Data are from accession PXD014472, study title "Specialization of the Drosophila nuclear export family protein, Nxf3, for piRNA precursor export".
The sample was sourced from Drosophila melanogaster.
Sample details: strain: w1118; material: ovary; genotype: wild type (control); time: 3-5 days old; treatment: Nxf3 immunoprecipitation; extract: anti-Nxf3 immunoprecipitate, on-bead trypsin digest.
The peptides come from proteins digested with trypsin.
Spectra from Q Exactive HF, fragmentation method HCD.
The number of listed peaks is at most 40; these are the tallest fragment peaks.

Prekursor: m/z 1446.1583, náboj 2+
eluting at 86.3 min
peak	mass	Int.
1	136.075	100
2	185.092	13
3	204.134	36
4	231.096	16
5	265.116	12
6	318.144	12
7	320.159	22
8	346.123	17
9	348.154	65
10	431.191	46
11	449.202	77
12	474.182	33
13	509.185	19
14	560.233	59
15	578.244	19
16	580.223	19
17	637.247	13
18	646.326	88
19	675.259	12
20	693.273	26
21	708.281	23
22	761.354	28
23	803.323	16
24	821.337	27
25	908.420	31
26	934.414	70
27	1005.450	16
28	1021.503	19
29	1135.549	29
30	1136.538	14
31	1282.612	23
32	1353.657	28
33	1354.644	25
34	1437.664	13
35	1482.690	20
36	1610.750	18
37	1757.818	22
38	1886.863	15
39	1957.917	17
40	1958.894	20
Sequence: [+42.0106]-AAYTEDQLAEFQEAFNLFDNRGDGK (prob. 99%)
Mods: acetylation on the N-terminus | Formula: C127H183N33O45 | Explained intensity: 88% | Bond coverage: 19 of 24 | Protein's organism: Drosophila melanogaster
Interpreted peaks: {"136.075": "imm(Y)", "185.092": "b2", "204.134": "y2", "231.096": "int TE", "265.116": "int YT", "320.159": "a3", "346.123": "int TED", "348.154": "b3", "431.191": "b4-H2O", "449.202": "b4", "474.182": "int TEDQ", "509.185": "int YTED", "560.233": "b5-H2O", "578.244": "b5", "646.326": "y6", "675.259": "b6-H2O", "693.273": "b6", "761.354": "y7", "803.323": "b7-H2O", "821.337": "b7", "908.420": "y8", "934.414": "b8", "1005.450": "b9", "1021.503": "y9", "1135.549": "y10", "1282.612": "y11", "1353.657": "y12", "1482.690": "y13", "1610.750": "y14", "1757.818": "y15", "1886.863": "y16", "1957.917": "y17"}